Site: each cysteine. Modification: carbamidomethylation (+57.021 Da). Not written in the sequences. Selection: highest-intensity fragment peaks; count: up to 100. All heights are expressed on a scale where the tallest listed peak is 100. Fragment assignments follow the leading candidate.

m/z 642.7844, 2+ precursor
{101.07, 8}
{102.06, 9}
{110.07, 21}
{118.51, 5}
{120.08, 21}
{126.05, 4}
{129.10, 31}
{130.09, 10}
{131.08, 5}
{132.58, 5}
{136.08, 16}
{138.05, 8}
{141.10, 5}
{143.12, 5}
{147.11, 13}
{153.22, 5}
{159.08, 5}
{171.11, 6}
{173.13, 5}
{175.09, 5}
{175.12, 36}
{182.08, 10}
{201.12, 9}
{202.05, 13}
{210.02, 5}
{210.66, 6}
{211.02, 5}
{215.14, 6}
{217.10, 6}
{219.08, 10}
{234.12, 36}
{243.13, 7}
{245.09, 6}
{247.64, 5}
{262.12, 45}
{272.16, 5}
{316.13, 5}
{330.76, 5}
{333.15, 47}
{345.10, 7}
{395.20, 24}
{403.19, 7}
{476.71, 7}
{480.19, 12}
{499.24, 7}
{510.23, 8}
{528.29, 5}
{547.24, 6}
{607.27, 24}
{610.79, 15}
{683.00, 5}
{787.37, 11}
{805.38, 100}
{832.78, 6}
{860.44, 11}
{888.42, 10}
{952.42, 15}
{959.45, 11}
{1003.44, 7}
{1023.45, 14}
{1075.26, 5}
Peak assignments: 175.12 = y1 | 395.20 = y3 | 510.23 = y4 | 805.38 = y7 | 403.19 = y7(2+) | 952.42 = y8 | 476.71 = y8(2+) | 1023.45 = y9 | 262.12 = b2 | 333.15 = b3 | 480.19 = b4 | 787.37 = y7-H2O | 888.42 = y8-CH4SO | 959.45 = y9-CH4SO | 245.09 = b2-NH3 | 316.13 = b3-NH3 | 234.12 = a2 | 610.79 = parent-CH4SO(2+) | 219.08 = int AM[+15.9949] | 120.08 = immonium F | 136.08 = immonium Y
Top hit: NFAM[+15.9949]PTPN[+0.9840]GYR - 99%
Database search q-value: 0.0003
Measured neutral mass: 1283.554 Da

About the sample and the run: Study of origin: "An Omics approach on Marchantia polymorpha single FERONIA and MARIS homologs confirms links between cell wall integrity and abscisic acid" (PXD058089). Species sampled: Marchantia polymorpha. Protease used: trypsin. Data were collected with HCD fragmentation on Q Exactive Plus.